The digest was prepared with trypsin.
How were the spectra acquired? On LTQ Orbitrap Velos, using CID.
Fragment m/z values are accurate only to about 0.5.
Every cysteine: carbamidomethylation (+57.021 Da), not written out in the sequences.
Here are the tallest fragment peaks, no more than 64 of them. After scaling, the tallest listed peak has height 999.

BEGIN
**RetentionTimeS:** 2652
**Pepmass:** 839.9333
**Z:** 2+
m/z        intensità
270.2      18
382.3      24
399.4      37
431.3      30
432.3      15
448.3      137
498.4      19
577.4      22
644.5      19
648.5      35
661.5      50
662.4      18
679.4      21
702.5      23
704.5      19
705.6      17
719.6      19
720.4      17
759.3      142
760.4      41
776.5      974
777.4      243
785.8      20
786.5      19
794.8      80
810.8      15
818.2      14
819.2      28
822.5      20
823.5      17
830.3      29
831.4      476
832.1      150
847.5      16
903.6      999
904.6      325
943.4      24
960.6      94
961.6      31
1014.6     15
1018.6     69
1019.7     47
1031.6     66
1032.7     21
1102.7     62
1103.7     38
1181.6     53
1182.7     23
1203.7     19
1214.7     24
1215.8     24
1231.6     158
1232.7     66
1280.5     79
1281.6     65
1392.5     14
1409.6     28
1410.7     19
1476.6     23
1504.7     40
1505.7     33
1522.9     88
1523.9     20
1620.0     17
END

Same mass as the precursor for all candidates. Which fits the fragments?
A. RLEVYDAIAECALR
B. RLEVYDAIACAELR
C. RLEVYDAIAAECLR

C. The b and y ion matches total 19 for A, 19 for B and 23 for C.

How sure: 99%
Fragment assignments: {"b3-NH3": 382.3, "b3": 399.4, "y3-NH3": 431.3, "y3": 448.3, "y4": 577.4, "y5": 648.5, "b5": 661.5, "b5 M+1": 662.4, "y6-NH3": 702.5, "b6-NH3": 759.3, "b6-NH3 M+1": 760.4, "b6": 776.5, "b6 M+1": 777.4, "b7-NH3": 830.3, "b7": 847.5, "y8": 903.6, "y8 M+1": 904.6, "b8-NH3": 943.4, "b8": 960.6, "b8 M+1": 961.6, "y9": 1018.6, "y9 M+1": 1019.7, "b9": 1031.6, "b9 M+1": 1032.7, "b10": 1102.7, "b10 M+1": 1103.7, "y10": 1181.6, "y10 M+1": 1182.7, "b11-NH3": 1214.7, "b11": 1231.6, "b11 M+1": 1232.7, "y11": 1280.5, "y11 M+1": 1281.6, "y12": 1409.6, "y12 M+1": 1410.7, "y13": 1522.9, "y13 M+1": 1523.9}